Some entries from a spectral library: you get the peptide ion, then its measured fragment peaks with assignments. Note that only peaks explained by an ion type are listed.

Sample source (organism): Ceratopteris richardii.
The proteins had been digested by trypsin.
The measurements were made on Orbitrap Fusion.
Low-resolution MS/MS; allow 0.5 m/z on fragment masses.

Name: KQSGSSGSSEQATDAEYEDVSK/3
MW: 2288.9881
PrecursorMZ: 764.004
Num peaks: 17
567.92 632 b12^2+
577.26 282 y5
609.52 276 b13-H2O^2+
618.22 238 b13^2+
675.95 999 b14^2+
691.22 275 a8
711.38 540 b15^2+
740.28 880 y6
857.43 328 b17^2+
869.26 637 y7
921.69 359 b18^2+
935.44 235 b10
940.47 399 y8
979.40 501 b19^2+
1029.15 703 b20^2+
1055.41 616 y9
1156.54 430 y10
Posterior probability: 99%

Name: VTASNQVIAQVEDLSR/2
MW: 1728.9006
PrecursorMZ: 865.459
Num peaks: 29
490.20 188 y4
601.18 128 b6
619.20 380 y5
620.17 108 y5 isotope
683.17 224 b7-NH3
700.20 253 b7
701.28 103 b7 isotope
718.22 346 y6
719.30 149 y6 isotope
765.33 239 y14^2+
795.25 171 b8-H2O
796.22 203 b8-NH3
813.20 290 b8
814.18 106 b8 isotope
846.18 513 y7
856.46 247 precursor-H2O^2+
917.25 999 y8
918.24 540 y8 isotope
1012.22 117 b10
1013.32 136 y9-NH3
1030.30 944 y9
1031.34 671 y9 isotope
1111.30 166 b11
1112.31 146 b11 isotope
1129.30 449 y10
1130.33 259 y10 isotope
1257.31 149 y11
1258.37 130 y11 isotope
1371.48 100 y12
Posterior probability: 99%

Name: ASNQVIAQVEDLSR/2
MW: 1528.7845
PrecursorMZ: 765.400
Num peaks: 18
490.21 156 y4
500.30 247 b5
613.30 382 b6
619.26 288 y5
620.33 132 y5 isotope
666.36 134 b7-H2O
684.45 226 b7
718.29 290 y6
756.31 720 precursor-H2O^2+
812.40 140 b8
846.50 311 y7
911.50 229 b9
917.35 889 y8
918.38 415 y8 isotope
1030.51 999 y9
1031.61 465 y9 isotope
1040.46 148 b10
1129.62 163 y10
Posterior probability: 99%